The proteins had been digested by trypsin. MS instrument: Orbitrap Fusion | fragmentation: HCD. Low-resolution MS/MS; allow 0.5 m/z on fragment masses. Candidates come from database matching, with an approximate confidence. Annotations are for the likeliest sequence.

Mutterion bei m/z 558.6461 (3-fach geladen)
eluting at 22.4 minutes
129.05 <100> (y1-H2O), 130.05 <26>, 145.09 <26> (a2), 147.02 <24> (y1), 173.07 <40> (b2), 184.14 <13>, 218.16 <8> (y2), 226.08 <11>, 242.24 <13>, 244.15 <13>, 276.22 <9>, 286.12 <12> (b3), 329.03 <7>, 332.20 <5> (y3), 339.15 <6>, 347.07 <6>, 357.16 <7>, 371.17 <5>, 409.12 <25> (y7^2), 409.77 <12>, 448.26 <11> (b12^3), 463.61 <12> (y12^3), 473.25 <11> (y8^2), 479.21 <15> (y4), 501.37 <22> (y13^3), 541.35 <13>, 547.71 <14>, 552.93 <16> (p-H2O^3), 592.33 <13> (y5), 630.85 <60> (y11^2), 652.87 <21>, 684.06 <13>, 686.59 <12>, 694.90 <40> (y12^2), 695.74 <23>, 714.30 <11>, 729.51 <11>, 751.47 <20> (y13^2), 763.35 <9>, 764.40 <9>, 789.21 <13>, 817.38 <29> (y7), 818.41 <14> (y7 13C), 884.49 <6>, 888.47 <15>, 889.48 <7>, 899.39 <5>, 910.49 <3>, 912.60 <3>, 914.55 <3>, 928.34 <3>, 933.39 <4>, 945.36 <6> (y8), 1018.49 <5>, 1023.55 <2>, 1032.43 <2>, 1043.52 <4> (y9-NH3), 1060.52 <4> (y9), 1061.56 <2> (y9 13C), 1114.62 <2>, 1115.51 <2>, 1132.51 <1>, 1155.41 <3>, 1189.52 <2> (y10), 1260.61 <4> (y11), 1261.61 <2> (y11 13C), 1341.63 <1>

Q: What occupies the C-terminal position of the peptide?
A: Lysine, symbol K.

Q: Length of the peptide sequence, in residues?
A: Peptide length = 15 residues.

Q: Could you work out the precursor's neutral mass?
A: 1672.916 Da, found by subtracting 1.00728 from the m/z and multiplying the difference by 3.

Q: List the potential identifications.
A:
  TALKAEDKPQLFNAK 0.99

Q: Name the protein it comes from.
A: Protein FAM171B (Fam171b, Q14CH0), residues 417 to 431.

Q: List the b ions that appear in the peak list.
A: b2, b3 and b12.

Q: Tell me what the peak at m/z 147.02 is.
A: What appears at m/z 147.02 is y1, namely the last residue (K), charge 1+.

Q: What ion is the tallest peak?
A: At m/z 129.05: y1-H2O, corresponding to the last residue (K), charge 1+ after loss of water.